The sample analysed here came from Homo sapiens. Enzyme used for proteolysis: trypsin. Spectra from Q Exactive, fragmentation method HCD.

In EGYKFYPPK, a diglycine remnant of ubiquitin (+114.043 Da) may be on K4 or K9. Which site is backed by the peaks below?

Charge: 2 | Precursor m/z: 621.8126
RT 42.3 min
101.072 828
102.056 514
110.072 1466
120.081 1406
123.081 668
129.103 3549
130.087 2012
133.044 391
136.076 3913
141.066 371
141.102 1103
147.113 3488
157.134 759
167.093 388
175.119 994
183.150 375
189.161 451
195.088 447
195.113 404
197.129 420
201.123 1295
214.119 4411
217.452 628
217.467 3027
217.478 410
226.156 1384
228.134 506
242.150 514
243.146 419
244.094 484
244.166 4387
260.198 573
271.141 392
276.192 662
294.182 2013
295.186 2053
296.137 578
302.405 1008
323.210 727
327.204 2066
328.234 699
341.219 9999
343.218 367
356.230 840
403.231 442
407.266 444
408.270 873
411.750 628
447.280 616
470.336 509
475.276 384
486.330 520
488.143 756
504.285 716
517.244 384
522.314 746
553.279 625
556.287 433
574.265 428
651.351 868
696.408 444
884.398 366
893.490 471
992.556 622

With the modification on K4 there is a fit to y1 at 147.113, y2 at 244.166 and y3 at 341.219; with it on K9 there is not. The site is K4: EGYK(gg)FYPPK.

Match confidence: 0.99
Interpreted peaks: y1 147.113; y2 244.166; y3 341.219; y4 504.285; y5 651.351; y6 893.490; y1-H2O 129.103; y1-NH3 130.087; y2-H2O 226.156; y3-H2O 323.210; b4-H2O 574.265; b6-H2O 884.398; a1 102.056; int(YK(gg)F) 553.279; F immonium 120.081; Y immonium 136.076